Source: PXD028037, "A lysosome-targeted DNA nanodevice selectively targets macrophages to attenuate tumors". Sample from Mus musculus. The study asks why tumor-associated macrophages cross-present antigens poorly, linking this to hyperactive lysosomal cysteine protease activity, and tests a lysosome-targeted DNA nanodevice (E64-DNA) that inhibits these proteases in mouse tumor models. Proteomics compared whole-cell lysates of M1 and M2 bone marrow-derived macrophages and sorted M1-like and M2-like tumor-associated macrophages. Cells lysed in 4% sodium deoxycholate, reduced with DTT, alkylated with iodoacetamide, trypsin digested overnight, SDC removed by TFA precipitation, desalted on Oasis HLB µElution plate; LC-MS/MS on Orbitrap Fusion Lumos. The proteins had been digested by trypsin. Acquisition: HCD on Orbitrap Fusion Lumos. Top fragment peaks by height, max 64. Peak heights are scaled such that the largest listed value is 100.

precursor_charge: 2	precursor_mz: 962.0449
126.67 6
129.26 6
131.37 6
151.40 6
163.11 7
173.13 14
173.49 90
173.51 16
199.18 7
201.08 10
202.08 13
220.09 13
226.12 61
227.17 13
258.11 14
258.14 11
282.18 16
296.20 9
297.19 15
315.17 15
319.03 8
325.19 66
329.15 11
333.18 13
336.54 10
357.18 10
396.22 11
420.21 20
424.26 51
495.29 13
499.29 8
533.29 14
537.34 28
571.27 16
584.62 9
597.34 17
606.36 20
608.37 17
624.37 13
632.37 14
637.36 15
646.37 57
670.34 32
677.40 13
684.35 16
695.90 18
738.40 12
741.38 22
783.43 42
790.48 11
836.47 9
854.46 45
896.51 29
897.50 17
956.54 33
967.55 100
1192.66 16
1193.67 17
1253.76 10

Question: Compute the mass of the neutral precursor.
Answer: Neutral mass: 1922.075 Da; formula: (m/z − 1.00728) × 2.

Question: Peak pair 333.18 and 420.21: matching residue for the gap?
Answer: Here the gap is 87.03, a match for serine (S) with its residue mass of 87.03.

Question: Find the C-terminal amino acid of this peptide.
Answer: That is serine (S).

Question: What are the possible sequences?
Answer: LLAEQEVLAPQVVLSLGGS, 99%

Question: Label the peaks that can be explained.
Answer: b9 at 967.55; int(PQV) at 325.19; int(PQVV) at 424.26; b7 at 783.43; y10 at 956.54; b8 at 896.51; int(PQVVL) at 537.34; y5 at 420.21; b11 13C at 1193.67; b11 at 1192.66; b6 at 684.35; int(LAP) at 282.18; y4-H2O at 315.17; y6 at 533.29; y7 at 632.37; y3-H2O at 202.08; b2 at 227.17; int(PQVVLS) at 624.37; y3 at 220.09; y4 at 333.18; int(AEQ) at 329.15; int(SLG) at 258.14; int(QEV) at 357.18; a2 at 199.18

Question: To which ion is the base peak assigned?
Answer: The ion b9 accounts for m/z 967.55: the first 9 residues (LLAEQEVLA), charge 1+.